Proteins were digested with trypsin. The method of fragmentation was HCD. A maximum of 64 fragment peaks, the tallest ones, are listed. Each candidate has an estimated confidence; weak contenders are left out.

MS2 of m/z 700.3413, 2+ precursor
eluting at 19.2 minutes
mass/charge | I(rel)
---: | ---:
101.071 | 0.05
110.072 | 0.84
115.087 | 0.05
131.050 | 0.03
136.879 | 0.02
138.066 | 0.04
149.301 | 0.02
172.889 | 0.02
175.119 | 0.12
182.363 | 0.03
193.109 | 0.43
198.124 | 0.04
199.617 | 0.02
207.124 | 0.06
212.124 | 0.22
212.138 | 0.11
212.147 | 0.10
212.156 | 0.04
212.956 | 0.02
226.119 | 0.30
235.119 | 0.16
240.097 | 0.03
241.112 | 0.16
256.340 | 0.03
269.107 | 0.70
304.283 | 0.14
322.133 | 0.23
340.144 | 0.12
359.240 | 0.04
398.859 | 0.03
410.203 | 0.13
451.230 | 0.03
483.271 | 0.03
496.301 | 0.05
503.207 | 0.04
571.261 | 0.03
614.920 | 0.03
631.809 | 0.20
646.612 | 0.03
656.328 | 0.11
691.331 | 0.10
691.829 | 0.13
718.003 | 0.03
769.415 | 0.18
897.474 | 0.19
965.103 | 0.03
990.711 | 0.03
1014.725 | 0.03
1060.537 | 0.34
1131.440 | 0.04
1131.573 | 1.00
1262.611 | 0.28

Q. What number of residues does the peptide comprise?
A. 11 residues.

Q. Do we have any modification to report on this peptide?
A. Yes, this peptide carries carbamidomethylation on C7.

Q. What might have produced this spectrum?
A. HMAYQLC[Carbamidomethyl]HALR (99%)

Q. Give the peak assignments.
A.
101.071,Imm-Q
110.072,Imm-H
175.119,y1
241.112,a2
269.107,b2
322.133,b3-H2O
340.144,b3
359.240,y3
496.301,y4
503.207,b4
631.809,y10++
656.328,y5
691.331,parent-H2O++
691.829,parent-NH3++
769.415,y6
897.474,y7
1060.537,y8
1131.573,y9
1262.611,y10

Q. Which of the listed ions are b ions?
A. b2, b3 and b4.